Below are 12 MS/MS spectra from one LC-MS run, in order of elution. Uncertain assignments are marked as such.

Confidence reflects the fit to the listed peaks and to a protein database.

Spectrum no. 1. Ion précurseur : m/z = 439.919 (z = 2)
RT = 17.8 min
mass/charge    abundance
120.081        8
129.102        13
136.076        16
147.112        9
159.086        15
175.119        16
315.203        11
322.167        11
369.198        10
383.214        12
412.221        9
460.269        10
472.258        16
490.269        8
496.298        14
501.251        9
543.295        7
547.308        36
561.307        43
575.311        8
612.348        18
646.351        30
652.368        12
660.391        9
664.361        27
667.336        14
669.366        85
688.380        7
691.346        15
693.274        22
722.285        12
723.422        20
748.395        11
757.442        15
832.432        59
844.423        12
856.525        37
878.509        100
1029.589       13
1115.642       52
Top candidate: no reliable match
A peptide near this m/z would explain some peaks: KLM(+15.99)TAPLSAELK/3 at m/z 439.92, with 147.112 = y1, 490.269 = b4, 547.308 = y5, 561.307 = b5, 660.391 = y6, 757.442 = y7

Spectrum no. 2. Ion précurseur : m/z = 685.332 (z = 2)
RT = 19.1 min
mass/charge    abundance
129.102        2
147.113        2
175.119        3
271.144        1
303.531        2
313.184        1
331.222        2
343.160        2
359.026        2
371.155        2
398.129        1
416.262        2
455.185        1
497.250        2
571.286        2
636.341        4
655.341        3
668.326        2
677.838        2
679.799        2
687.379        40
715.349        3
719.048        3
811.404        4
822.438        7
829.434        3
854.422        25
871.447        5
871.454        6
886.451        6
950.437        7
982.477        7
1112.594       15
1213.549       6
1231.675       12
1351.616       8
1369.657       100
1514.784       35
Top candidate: unidentified

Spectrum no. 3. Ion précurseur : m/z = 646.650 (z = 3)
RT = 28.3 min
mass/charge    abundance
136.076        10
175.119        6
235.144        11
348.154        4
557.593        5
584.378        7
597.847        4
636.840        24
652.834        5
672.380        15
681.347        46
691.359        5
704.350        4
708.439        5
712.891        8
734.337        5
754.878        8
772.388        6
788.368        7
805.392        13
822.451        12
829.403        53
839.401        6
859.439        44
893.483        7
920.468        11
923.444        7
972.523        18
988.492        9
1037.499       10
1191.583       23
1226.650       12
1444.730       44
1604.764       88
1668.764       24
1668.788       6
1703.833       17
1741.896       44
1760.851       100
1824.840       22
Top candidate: IGVC(+57.02)M(+15.99)GIFQEDNVQRR
Certainty: 99%
Also possible: -
PTMs: carbamidomethylation on C4 and oxidation on M5; Elemental formula: C80H132N26O26S2; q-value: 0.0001
Ion assignments: 175.119 = y1 +R, 672.380 = y5, 1191.583 = y9, 652.834 = y10^2+ +I, 681.347 = y11^2+ +G, 754.878 = y12^2+ +M(+15.99), 1668.764 = y13 +C(+57.02), 1824.840 = y15 +GV, 1444.730 = y12-CH4SO, 1604.764 = y13-CH4SO, 1703.833 = y14-CH4SO, 1760.851 = y15-CH4SO

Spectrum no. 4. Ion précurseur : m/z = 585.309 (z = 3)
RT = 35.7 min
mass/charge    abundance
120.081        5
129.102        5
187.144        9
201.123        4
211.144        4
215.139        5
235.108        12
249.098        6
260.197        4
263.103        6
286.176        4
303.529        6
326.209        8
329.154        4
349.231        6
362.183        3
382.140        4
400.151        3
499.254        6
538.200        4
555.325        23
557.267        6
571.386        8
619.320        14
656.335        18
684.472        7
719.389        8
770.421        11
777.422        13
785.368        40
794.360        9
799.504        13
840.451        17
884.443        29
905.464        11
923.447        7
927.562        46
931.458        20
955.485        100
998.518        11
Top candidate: no peptide assigned

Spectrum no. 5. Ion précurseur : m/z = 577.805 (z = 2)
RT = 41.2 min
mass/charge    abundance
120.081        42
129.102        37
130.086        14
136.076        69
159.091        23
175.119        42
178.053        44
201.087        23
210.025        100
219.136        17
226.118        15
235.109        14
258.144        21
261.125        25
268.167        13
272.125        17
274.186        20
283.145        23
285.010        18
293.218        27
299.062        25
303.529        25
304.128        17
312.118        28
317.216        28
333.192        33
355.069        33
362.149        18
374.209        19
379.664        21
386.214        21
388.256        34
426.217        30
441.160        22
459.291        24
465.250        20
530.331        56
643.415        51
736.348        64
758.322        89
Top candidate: (-17.03)-QEAEALAAIQK
Certainty: 90%
Also possible: -
PTMs: cyclisation to pyroglutamate on the N-terminus; Elemental formula: C50H83N13O18; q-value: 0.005
Ion assignments: 388.256 = y3 +IQK, 459.291 = y4 +A, 530.331 = y5 +A, 643.415 = y6 +L, 312.118 = b3 +(-17.03)-QEA, 441.160 = b4 +E, 129.102 = y1-H2O, 130.086 = y1-NH3, 258.144 = y2-NH3

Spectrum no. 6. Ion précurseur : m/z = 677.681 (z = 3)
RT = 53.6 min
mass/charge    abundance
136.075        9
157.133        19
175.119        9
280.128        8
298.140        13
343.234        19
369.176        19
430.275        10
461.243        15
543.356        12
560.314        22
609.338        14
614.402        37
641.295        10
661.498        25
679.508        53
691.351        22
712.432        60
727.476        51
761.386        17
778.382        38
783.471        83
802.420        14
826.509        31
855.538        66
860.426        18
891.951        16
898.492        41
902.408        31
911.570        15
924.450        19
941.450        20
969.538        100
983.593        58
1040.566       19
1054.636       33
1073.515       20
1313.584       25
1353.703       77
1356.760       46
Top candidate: not identified
A peptide near this m/z would explain some peaks: AFNPTQAEETYSMVTANR/3 at m/z 677.31, with 175.119 = y1, 461.243 = y4, 560.314 = y5, 691.351 = y6, 778.382 = y7, 941.450 = y8

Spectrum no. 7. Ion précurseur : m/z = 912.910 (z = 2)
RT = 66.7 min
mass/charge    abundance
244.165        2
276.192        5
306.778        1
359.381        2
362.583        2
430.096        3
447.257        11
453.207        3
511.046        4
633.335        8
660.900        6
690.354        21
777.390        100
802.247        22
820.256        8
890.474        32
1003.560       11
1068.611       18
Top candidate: unknown

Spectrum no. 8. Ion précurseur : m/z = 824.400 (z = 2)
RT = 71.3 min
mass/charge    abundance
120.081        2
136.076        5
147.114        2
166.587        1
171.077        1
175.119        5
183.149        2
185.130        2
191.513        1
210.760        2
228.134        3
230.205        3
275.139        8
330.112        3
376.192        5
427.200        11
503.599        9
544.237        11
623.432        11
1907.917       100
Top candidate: none found

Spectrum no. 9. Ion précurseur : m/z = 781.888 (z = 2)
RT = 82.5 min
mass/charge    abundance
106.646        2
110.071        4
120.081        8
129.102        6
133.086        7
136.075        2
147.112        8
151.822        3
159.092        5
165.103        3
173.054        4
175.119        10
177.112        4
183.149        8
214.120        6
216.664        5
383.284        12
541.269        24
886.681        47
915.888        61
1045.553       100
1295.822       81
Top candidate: unidentified

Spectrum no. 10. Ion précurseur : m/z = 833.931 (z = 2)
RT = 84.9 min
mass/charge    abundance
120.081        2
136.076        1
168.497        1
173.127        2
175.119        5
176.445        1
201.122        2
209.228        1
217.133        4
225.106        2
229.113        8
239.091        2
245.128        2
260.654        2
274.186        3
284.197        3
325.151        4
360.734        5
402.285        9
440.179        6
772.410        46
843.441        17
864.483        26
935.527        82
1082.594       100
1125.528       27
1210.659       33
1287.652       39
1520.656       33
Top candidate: no confident match

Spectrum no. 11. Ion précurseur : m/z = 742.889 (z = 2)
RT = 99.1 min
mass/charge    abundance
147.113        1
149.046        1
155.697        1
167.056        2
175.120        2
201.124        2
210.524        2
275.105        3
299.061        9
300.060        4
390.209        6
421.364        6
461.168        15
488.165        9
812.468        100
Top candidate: (-17.03)-QYADLVPGLADLAR
Certainty: 65%
Also possible: -
Ion assignments: 175.120 = y1 +R, 812.468 = y8, 275.105 = b2 +(-17.03)-QY, 461.168 = b4 +AD

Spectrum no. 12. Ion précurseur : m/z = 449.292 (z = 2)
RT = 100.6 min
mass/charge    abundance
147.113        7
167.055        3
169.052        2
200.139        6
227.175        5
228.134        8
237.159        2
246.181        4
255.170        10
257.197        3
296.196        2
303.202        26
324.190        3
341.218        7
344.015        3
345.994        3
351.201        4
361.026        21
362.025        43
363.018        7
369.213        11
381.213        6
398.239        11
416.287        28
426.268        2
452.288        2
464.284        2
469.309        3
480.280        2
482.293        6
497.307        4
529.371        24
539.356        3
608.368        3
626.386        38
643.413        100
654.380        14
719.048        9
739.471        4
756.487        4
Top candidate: no confident match

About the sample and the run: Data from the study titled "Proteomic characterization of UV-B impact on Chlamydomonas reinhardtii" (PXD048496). The sample material stems from Chlamydomonas reinhardtii. Sample details: material: cells, membrane-enriched pellet; treatment: control (UV-B blocked); time: 16 h; medium: High Salt Medium. Proteins were digested with trypsin. Acquisition instrument: Q Exactive HF.